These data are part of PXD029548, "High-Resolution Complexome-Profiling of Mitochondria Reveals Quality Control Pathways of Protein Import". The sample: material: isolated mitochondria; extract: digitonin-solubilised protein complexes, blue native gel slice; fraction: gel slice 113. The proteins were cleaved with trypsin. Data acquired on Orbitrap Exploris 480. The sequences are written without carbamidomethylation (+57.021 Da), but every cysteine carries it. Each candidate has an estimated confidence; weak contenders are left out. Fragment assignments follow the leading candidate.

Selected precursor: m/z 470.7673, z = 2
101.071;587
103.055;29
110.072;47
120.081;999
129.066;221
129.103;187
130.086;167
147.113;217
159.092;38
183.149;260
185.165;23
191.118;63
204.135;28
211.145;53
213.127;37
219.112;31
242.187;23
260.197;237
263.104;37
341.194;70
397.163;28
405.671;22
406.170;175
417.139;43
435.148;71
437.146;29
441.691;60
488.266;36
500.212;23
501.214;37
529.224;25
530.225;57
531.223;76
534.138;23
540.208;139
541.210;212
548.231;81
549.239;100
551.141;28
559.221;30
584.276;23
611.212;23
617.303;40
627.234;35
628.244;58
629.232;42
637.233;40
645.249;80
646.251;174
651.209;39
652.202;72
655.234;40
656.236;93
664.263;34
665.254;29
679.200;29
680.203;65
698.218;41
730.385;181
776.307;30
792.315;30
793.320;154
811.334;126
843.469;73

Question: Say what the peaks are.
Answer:
ion	m/z
y(1) +K	147.113
y(2) +G	204.135
y(3) +H	341.194
y(4) +F	488.266
y(5) +E	617.303
y(6) +L	730.385
y(7) +I	843.469
b(2) +PI	211.145
y(1)-H2O	129.103
y(1)-NH3	130.086
a(2)	183.149
Imm-H	110.072
Imm-F	120.081

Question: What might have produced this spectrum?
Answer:
- PILEFHGK	very high, 99%